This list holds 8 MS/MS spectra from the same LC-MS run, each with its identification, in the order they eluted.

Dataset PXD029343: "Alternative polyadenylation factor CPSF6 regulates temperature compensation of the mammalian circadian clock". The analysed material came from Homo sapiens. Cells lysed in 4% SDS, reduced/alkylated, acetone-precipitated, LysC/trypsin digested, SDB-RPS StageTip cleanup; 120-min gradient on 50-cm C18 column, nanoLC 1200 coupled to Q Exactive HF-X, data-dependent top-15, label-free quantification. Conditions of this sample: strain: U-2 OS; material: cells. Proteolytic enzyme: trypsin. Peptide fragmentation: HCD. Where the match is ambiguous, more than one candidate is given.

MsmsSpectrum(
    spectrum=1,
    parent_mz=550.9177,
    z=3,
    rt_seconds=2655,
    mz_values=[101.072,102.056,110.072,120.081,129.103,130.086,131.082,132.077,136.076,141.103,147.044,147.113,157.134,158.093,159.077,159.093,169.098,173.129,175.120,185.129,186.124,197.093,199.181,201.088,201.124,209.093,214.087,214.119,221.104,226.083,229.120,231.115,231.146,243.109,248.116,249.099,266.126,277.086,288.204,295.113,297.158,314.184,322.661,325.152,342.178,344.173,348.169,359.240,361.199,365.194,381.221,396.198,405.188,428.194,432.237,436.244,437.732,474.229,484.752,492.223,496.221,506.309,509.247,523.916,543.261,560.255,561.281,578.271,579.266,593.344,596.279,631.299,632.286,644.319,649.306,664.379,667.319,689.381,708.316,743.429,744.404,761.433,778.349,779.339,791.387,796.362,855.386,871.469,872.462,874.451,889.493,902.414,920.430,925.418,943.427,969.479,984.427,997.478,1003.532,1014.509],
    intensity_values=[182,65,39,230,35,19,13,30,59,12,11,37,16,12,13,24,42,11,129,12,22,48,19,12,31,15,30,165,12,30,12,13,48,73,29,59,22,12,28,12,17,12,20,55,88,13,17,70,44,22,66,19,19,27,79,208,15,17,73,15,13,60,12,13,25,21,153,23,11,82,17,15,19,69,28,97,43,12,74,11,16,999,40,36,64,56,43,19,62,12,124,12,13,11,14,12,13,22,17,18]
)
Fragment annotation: 175.12 is y1 +R; 361.20 is y2 +W; 432.24 is y3 +A; 561.28 is y4 +E; 708.32 is y5 +M[Oxidation]; 855.39 is y6 +F; 428.19 is y6++; 984.43 is y7 +E; 266.13 is b2 +QH; 365.19 is b3 +V; 509.25 is b5 +GS; 596.28 is b6 +S; 667.32 is b7 +A; 796.36 is b8 +E; 943.43 is b9 +F; 158.09 is y1-NH3; 344.17 is y2-NH3; 644.32 is y5-CH4SO; 791.39 is y6-CH4SO; 396.20 is y6-CH4SO++; 920.43 is y7-CH4SO; 248.12 is b2-H2O; 249.10 is b2-NH3; 348.17 is b3-NH3; 405.19 is b4-NH3; 492.22 is b5-NH3; 578.27 is b6-H2O; 649.31 is b7-H2O; 778.35 is b8-H2O; 779.34 is b8-NH3; 925.42 is b9-H2O; 101.07 is a1; 102.06 is E immonium; 110.07 is H immonium; 120.08 is F immonium; 159.09 is W immonium
Plausible peptides:
1) QHVGSSAEFM[Oxidation]EAWR [99%]
Likely also present: VNQPASFAIR, charge 2, m/z 551.81; its peaks: 214.12 is b2; 288.20 is y2; 342.18 is b3; 359.24 is y3; 506.31 is y4; 593.34 is y5; 664.38 is y6; 761.43 is y7; 889.49 is y8; 1003.53 is y9

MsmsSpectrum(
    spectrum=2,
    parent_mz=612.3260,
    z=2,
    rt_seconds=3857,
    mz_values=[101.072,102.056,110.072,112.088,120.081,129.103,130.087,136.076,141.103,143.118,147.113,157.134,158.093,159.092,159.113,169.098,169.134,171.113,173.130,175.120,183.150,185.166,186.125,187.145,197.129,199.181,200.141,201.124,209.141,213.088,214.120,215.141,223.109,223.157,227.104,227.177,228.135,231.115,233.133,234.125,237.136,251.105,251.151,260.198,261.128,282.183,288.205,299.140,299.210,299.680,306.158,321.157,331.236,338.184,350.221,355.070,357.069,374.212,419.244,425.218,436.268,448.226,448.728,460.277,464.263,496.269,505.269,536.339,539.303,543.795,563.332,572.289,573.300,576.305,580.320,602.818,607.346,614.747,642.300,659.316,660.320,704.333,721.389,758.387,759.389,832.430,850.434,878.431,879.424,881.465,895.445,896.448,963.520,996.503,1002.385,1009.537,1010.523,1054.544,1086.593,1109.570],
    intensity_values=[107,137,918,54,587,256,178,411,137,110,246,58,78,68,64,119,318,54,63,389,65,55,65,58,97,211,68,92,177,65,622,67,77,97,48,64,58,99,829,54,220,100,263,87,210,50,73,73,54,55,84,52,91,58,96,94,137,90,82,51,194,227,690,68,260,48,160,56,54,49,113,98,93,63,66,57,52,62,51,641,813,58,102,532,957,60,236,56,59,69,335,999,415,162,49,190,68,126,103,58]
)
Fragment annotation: 147.11 is y1 +K; 260.20 is y2 +L; 331.24 is y3 +A; 460.28 is y4 +E; 607.35 is y5 +F; 721.39 is y6 +N; 850.43 is y7 +E; 963.52 is y8 +I; 261.13 is b2 +M[Oxidation]I; 374.21 is b3 +I; 129.10 is y1-H2O; 130.09 is y1-NH3; 832.43 is y7-H2O; 197.13 is b2-CH4SO; 233.13 is a2; 580.32 is prec-CH4SO++; 102.06 is E immonium; 120.08 is F immonium
Plausible peptides:
1) M[Oxidation]IIENFEALK [99%]

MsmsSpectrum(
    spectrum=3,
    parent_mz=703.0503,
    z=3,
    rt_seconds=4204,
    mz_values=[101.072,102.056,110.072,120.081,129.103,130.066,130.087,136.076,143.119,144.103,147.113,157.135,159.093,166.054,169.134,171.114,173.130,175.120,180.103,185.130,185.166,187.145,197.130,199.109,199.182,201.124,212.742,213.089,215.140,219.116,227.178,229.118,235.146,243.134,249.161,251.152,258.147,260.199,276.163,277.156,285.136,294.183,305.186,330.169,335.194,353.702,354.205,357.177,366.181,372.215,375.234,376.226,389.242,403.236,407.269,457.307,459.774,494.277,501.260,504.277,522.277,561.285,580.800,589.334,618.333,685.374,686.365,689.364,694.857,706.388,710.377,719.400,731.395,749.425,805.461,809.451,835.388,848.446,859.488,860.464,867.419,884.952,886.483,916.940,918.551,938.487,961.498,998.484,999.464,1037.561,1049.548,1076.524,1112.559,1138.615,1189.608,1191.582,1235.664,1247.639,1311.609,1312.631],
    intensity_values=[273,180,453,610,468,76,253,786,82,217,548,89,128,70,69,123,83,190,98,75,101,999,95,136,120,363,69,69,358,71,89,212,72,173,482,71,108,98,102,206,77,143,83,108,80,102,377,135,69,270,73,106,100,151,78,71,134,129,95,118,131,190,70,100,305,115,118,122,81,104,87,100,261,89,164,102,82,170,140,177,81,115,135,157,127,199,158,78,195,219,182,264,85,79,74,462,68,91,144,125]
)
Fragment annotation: 147.11 is y1 +K; 389.24 is y3 +IE; 504.28 is y4 +D; 561.29 is y5 +G; 731.40 is y7 +GL; 961.50 is y9 +TE; 1076.52 is y10 +D; 1189.61 is y11 +L; 706.39 is b6; 353.70 is b6++; 805.46 is b7 +V; 403.24 is b7++; 918.55 is b8 +L; 459.77 is b8++; 129.10 is y1-H2O; 130.09 is y1-NH3; 258.15 is y2-H2O; 130.07 is y2-NH3++; 372.22 is y3-NH3; 749.43 is y14-NH3++; 689.36 is b6-NH3; 357.18 is int. EGLG; 102.06 is E immonium; 110.07 is H immonium
Plausible peptides:
1) KPEHTLVLLDTEGLGDIEK [99%]
Likely also present: TIDDLEETLASAK, charge 2, m/z 703.36; its peaks: 215.14 is b2; 305.19 is y3; 330.17 is b3; 719.40 is y7; 848.45 is y8; 1191.58 is y11

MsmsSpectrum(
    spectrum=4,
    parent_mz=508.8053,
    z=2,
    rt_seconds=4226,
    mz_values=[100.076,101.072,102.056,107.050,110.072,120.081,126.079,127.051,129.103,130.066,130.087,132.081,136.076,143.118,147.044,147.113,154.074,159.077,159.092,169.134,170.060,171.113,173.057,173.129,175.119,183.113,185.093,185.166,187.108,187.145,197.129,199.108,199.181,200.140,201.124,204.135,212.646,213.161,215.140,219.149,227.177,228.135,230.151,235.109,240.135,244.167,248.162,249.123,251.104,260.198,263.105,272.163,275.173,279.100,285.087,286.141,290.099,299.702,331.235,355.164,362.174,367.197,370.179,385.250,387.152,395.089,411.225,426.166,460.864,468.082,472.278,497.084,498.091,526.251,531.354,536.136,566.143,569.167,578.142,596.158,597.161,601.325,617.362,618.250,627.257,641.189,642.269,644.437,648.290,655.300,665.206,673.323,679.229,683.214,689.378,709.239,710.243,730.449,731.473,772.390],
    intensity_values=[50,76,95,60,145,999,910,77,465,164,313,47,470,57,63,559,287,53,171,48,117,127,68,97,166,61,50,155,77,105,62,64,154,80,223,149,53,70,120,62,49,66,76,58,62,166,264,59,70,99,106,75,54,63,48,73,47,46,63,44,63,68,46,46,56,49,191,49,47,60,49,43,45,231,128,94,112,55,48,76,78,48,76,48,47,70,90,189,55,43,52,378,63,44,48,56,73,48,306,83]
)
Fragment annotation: 147.11 is y1 +K; 260.20 is y2 +L; 331.24 is y3 +A; 531.35 is y5 +SL; 644.44 is y6 +L; 731.47 is y7 +S; 173.06 is b2 +GD; 286.14 is b3 +L; 129.10 is y1-H2O; 130.09 is y1-NH3; 355.16 is b4-H2O
Plausible peptides:
1) GDLSLSLALK [99%]

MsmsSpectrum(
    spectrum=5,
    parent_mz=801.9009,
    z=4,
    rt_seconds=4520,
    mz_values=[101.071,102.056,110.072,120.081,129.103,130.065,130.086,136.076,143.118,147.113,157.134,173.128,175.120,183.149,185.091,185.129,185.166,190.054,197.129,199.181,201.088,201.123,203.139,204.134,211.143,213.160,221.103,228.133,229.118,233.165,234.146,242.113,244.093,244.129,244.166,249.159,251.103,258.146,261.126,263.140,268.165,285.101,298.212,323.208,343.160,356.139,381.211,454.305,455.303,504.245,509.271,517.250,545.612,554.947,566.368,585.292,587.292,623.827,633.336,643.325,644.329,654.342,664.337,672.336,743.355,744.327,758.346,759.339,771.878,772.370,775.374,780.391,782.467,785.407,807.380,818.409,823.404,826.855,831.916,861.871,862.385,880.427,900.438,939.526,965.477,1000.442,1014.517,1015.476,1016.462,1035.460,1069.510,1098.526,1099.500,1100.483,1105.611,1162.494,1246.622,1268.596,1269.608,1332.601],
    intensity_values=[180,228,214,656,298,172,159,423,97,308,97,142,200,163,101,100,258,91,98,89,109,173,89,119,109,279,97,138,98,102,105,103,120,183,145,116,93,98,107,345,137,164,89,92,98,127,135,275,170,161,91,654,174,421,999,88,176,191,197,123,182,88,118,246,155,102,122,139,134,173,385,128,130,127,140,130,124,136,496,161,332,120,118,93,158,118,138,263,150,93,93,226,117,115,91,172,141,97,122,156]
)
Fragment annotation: 147.11 is y1 +K; 234.15 is y2 +S; 381.21 is y3 +F; 509.27 is y4 +Q; 672.34 is y5 +Y; 785.41 is y6 +I; 900.44 is y7 +D; 1015.48 is y8 +D; 1162.49 is y9 +M[Oxidation]; 1332.60 is y11 +GL; 771.88 is y13++ +PL; 285.10 is b2 +M[Oxidation]H; 356.14 is b3 +A; 585.29 is b11++; 775.37 is b14++ +HQD; 517.25 is b14+++; 831.92 is b15++ +L; 554.95 is b15+++; 880.43 is b16++ +P; 587.29 is b16+++; 965.48 is b18++ +LG; 807.38 is b22+++; 129.10 is y1-H2O; 130.09 is y1-NH3; 221.10 is b2-CH4SO; 343.16 is b6-H2O++; 823.40 is b15-NH3++; 268.17 is int. PLG; 101.07 is Q immonium; 110.07 is H immonium; 120.08 is F immonium; 136.08 is Y immonium
Plausible peptides:
1) M[Oxidation]HAAYIRPGGVHQDLPLGLM[Oxidation]DDIYQFSK [99%]

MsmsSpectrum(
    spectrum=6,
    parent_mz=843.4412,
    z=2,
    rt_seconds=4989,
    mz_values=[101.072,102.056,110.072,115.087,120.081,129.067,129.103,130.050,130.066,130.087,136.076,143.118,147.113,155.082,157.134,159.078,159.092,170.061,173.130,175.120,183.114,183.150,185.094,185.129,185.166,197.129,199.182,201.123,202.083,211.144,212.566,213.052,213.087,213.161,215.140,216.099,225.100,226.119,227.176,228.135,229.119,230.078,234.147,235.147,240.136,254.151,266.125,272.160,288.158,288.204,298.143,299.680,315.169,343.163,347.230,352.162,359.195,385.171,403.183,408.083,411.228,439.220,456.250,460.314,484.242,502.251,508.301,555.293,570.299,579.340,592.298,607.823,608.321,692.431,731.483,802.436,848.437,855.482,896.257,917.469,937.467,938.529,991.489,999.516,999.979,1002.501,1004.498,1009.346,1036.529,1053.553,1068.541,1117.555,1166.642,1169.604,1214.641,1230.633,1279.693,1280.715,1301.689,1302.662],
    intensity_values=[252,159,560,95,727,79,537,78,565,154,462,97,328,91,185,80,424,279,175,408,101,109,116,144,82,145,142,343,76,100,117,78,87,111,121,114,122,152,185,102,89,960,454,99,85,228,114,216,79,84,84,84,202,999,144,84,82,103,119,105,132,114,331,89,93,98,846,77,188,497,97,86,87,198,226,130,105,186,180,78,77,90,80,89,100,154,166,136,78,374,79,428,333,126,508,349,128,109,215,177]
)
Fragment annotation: 175.12 is y1 +R; 508.30 is y4 +PHV; 579.34 is y5 +A; 692.43 is y6 +L; 855.48 is y7 +Y; 1117.56 is y9 +DM[Oxidation]; 1230.63 is y10 +L; 230.08 is b2 +DN; 343.16 is b3 +L; 456.25 is b4 +L; 938.53 is y8-CH4SO; 1053.55 is y9-CH4SO; 1166.64 is y10-CH4SO; 213.05 is b2-NH3; 439.22 is b4-NH3; 202.08 is a2; 315.17 is a3; 110.07 is H immonium; 136.08 is Y immonium
Plausible peptides:
1) DNLLLDM[Oxidation]YLAPHVR [99%]

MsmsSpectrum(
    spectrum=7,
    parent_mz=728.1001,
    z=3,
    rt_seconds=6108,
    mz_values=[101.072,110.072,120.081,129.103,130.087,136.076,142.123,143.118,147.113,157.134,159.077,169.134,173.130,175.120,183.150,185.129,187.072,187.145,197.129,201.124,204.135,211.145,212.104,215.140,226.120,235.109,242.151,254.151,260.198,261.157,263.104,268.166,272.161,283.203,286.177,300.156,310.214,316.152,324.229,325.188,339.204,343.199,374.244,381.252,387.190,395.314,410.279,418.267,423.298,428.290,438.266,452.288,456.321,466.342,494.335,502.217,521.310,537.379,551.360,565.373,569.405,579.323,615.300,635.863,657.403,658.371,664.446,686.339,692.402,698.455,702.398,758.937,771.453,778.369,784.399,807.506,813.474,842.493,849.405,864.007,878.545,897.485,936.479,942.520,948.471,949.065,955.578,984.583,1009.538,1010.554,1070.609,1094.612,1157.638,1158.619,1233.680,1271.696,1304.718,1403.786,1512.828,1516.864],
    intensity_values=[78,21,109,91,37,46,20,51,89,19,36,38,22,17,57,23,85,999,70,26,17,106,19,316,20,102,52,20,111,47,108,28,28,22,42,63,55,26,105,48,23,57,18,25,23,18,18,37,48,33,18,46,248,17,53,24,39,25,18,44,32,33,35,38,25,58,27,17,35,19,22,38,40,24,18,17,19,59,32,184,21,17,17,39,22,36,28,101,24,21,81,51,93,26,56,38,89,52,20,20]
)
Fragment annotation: 147.11 is y1 +K; 260.20 is y2 +L; 456.32 is y4 +PV; 569.41 is y5 +I; 698.46 is y6 +E; 813.47 is y7 +D; 942.52 is y8 +E; 1070.61 is y9 +K; 1233.68 is y10 +Y; 1304.72 is y11 +A; 1403.79 is y12 +V; 702.40 is y12++; 1516.86 is y13 +L; 758.94 is y13++; 864.01 is y15++ +PL; 949.07 is y17++ +GL; 984.58 is y18++ +A; 215.14 is b2 +TL; 286.18 is b3 +A; 343.20 is b4 +G; 129.10 is y1-H2O; 130.09 is y1-NH3; 197.13 is b2-H2O; 268.17 is b3-H2O; 325.19 is b4-H2O; 187.15 is a2; 157.13 is int. LA-CO; 183.15 is int. LP-CO; 185.13 is int. LA; 211.15 is int. LP; 235.11 is int. AY; 242.15 is int. LAG; 310.21 is int. IPV; 324.23 is int. LPL; 339.20 is int. AGLP; 381.25 is int. GLPL; 423.30 is int. PLLV; 494.34 is int. PLLVA; 502.22 is int. KEDE; 657.40 is int. PLLVAY; 136.08 is Y immonium
Plausible peptides:
1) TLAGLPLLVAYKEDEIPVLK [99%]

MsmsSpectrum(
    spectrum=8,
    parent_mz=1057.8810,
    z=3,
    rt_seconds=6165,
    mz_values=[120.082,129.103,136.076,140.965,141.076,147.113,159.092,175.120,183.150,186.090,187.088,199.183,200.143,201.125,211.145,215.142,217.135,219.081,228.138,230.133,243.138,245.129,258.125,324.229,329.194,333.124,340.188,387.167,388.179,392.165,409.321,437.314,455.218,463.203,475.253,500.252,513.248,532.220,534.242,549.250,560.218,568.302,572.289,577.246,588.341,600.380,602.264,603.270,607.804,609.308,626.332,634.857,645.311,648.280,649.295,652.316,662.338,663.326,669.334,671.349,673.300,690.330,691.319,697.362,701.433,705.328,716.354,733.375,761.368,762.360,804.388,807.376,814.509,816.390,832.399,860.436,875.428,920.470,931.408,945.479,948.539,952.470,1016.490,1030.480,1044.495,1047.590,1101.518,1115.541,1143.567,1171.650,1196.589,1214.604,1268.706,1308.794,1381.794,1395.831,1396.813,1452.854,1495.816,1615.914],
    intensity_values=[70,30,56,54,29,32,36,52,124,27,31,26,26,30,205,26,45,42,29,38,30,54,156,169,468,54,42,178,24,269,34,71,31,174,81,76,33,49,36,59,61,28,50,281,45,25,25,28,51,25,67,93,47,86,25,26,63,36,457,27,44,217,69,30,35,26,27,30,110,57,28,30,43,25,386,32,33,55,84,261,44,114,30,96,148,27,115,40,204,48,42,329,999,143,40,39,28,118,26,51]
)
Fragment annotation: 175.12 is y1 +R; 329.19 is y3 +GP; 669.33 is y6 +PQD; 832.40 is y7 +Y; 945.48 is y8 +L; 1171.65 is y10 +LL; 1268.71 is y11 +P; 634.86 is y11++; 1381.79 is y12 +I; 211.15 is b2 +IP; 340.19 is b3 +E; 568.30 is b5 +LD; 816.39 is b7 +M[Oxidation]T; 1044.50 is b9 +EV; 1143.57 is b10 +V; 1214.60 is b11 +A; 1196.59 is b11-H2O; 183.15 is a2; 217.14 is int. PF-CO; 219.08 is int. M[Oxidation]A; 228.14 is int. NI; 245.13 is int. PF; 324.23 is int. IPL; 333.12 is int. M[Oxidation]AN; 392.17 is int. PFM[Oxidation]; 437.31 is int. IPLL; 455.22 is int. PELD; 463.20 is int. APFM[Oxidation]; 577.25 is int. PFM[Oxidation]AN; 600.38 is int. PLLLY; 690.33 is int. PFM[Oxidation]ANI; 120.08 is F immonium; 136.08 is Y immonium
Plausible peptides:
1) IPELDM[Oxidation]TEVVAPFM[Oxidation]ANIPLLLYPQDGPR [99%]